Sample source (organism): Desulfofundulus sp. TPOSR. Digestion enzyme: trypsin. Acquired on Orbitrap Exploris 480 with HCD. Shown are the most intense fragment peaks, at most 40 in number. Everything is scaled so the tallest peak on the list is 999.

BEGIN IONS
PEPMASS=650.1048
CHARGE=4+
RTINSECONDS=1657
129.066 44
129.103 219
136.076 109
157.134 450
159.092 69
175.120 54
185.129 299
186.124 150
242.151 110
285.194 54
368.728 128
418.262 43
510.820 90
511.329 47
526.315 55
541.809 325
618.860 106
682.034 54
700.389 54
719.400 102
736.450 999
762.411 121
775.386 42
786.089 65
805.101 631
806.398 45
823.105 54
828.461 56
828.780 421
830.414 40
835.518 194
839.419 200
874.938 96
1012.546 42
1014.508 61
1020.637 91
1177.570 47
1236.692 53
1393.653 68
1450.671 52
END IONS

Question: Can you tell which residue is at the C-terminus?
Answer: R (arginine).

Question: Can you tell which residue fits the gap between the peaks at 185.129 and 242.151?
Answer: The observed gap, 57.022, agrees with the residue mass of glycine (G), 57.021.

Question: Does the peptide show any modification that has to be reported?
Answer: No, none to report.

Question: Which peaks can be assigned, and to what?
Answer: y1 +R = 175.120 | y4 +HTL = 526.315 | y6 +PL = 736.450 | y6 2+ = 368.728 | y7 +V = 835.518 | y7 2+ = 418.262 | y9 +GK = 1020.637 | y9 2+ = 510.820 | y11 2+ +SE = 618.860 | y12 2+ +Y = 700.389 | y18 3+ = 719.400 | y19 3+ +E = 762.411 | y20 3+ +A = 786.089 | y21 3+ +G = 805.101 | y22 3+ +A = 828.780 | b2 +LA = 185.129 | b3 +G = 242.151 | b10 = 1012.546 | y3-H2O 2+ = 186.124 | a2 = 157.134 | int(AG) = 129.066 | int(GKV) = 285.194 | immonium Y = 136.076 | immonium W = 159.092

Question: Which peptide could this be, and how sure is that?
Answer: LAGAEIARTEWYSEGKVPLHTLR (prob. 99%)

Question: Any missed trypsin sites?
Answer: Cleavage did not occur after R8 and K16; the total is 2.

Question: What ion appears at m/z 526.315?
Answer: mz=526.315; ion=y4; description=the last 4 residues (HTLR), charge 1+

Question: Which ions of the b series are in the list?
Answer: b2, b3 and b10.

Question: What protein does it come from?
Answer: Small ribosomal subunit protein uS3 (rpsC, A0A6N7ILR6, Desulfofundulus thermobenzoicus), residues 157 to 179 (other genes whose proteins hold it: 1).